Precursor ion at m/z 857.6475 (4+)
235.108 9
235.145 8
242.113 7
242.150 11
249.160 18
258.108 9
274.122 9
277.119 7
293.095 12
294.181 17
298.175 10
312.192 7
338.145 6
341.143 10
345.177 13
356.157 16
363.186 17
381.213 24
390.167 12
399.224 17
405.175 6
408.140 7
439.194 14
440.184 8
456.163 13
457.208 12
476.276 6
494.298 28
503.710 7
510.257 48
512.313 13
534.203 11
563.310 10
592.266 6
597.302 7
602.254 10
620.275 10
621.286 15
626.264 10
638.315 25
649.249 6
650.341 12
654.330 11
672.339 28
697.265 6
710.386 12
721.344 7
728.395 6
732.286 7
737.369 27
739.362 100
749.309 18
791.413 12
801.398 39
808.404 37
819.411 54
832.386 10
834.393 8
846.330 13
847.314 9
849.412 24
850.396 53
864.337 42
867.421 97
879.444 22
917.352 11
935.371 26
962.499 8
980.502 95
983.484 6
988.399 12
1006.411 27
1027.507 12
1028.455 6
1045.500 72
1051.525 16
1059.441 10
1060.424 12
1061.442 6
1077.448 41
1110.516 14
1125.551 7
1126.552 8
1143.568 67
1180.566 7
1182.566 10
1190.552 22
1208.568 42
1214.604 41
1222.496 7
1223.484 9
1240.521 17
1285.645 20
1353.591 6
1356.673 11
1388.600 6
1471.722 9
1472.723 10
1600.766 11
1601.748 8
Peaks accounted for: 363.186 y3 +ESK; 510.257 y4 +F; 638.315 y5 +Q; 739.362 y6 +T; 867.421 y7 +Q; 980.502 y8 +I; 1143.568 y9 +Y; 1214.604 y10 +A; 1285.645 y11 +A; 1356.673 y12 +A; 1471.722 y13 +D; 1600.766 y14 +E; 1110.516 y20^2; 298.175 b3 +SPL; 399.224 b4 +T; 512.313 b5 +I; 672.339 b6 +C[Carbamidomethyl]; 819.411 b7 +F; 1045.500 b9 +PE; 1208.568 b10 +Y; 345.177 y3-H2O; 621.286 y5-NH3; 721.344 y6-H2O; 849.412 y7-H2O; 850.396 y7-NH3; 962.499 y8-H2O; 1125.551 y9-H2O; 1126.552 y9-NH3; 381.213 b4-H2O; 494.298 b5-H2O; 654.330 b6-H2O; 801.398 b7-H2O; 1190.552 b10-H2O; 791.413 a7; 1180.566 a10; 235.108 int(AY); 242.113 int(PGS); 242.150 int(IQ); 258.108 int(DAA); 274.122 int(IC[Carbamidomethyl]); 277.119 int(FE); 294.181 int(PLT-H2O); 312.192 int(PLT); 356.157 int(PGSN); 390.167 int(PEY); 405.175 int(QFE); 408.140 int(YED); 534.203 int(C[Carbamidomethyl]FPE); 1472.723 y13 13C
Possible identities: {"SPLTIC[Carbamidomethyl]FPEYPGSNTYEDAAAYIQTQFESK": "almost certain, 99%"}
Theoretical neutral mass: 3426.5602 Da | Share of listed intensity explained: 65% | Bond coverage: 19 of 29 | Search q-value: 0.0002 | Taxon: Mus musculus | Precursor neutral mass: 3426.561 Da | Residues whose order the peaks leave open: S1-L3, P8-E9, P11-Y16, E28-K30

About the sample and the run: The origin of the sample is Mus musculus. Digest: trypsin. Spectra from Q Exactive Plus, fragmentation method HCD.